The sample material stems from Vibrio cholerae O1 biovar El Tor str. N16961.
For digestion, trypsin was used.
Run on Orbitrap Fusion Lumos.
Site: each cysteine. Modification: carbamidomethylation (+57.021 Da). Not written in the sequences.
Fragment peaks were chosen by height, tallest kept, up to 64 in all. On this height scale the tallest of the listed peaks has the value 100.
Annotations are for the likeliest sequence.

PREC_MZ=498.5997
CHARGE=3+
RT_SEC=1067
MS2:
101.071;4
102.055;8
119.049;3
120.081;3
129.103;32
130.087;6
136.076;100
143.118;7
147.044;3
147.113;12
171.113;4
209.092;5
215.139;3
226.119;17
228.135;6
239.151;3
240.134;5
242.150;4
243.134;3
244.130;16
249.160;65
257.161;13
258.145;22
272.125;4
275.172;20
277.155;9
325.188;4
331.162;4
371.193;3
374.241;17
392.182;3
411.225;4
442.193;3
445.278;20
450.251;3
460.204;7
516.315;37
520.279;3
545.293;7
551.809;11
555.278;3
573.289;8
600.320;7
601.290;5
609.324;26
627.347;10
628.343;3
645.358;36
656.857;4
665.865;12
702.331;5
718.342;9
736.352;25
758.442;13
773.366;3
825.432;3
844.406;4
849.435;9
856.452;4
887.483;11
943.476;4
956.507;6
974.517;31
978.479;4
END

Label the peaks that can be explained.
147.113: y1 +K; 275.172: y2 +Q; 374.241: y3 +V; 445.278: y4 +A; 516.315: y5 +A; 645.358: y6 +E; 758.442: y7 +I; 887.483: y8 +E; 974.517: y9 +S; 551.809: y10^2 +K; 609.324: y11^2 +D; 665.865: y12^2 +I; 277.155: b2 +YI; 392.182: b3 +D; 520.279: b4 +K; 736.352: b6 +SE; 849.435: b7 +I; 978.479: b8 +E; 129.103: y1-18; 130.087: y1-17; 257.161: y2-18; 258.145: y2-17; 627.347: y6-18; 956.507: y9-18; 600.320: y11-18^2; 656.857: y12-18^2; 718.342: b6-18; 249.160: a2; 143.118: int AV-28; 171.113: int AV; 215.139: int EI-28; 228.135: int VQ; 242.150: int AAV; 243.134: int EI; 244.130: int DK; 272.125: int EAA; 331.162: int DKS; 371.193: int EAAV; 460.204: int DKSE; 101.071: imm Q; 102.055: imm E; 136.076: imm Y

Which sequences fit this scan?
YIDKSEIEAAVQK
Confidence: 0.99
Close rivals: -